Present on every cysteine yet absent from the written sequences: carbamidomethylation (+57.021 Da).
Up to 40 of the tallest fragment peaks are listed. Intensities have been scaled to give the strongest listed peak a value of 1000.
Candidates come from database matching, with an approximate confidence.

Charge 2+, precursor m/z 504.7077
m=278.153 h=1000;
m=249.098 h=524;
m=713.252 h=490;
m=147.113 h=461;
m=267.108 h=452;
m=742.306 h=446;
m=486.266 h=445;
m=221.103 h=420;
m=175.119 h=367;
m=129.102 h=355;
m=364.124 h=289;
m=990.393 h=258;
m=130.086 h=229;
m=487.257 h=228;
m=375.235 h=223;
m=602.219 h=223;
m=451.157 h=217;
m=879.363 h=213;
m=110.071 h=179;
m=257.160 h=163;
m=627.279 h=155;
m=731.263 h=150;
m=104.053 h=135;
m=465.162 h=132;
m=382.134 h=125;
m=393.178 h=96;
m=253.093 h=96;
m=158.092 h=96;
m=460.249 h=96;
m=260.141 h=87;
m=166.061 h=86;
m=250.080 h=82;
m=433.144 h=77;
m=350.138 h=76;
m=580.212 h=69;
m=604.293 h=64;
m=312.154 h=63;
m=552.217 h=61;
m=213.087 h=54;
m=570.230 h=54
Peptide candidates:
1) EHDSFDMK (99%)
Elemental formula: C42H61N11O16S
Calculated monoisotopic mass: 1007.4018 Da
Intensity explained: 65%
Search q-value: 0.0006
Labelled peaks: 104.053 is Imm-M, 110.071 is Imm-H, 129.102 is y1-H2O, 130.086 is y1-NH3, 147.113 is y1, 249.098 is b2-H2O, 253.093 is internal HD, 260.141 is y2-H2O, 267.108 is b2, 278.153 is y2, 364.124 is b3-H2O, 382.134 is b3, 393.178 is y3, 451.157 is b4-H2O, 465.162 is internal DSFD, 627.279 is y5, 713.252 is b6-H2O, 731.263 is b6, 742.306 is y6, 879.363 is y7

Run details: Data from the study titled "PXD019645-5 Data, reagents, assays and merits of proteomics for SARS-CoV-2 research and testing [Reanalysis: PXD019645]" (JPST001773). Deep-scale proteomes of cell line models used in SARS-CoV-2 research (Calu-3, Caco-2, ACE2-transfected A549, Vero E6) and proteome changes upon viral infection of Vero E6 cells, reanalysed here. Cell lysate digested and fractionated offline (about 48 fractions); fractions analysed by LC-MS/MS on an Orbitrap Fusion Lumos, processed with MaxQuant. Proteolytic enzyme: trypsin. MS/MS acquired on Orbitrap Fusion Lumos.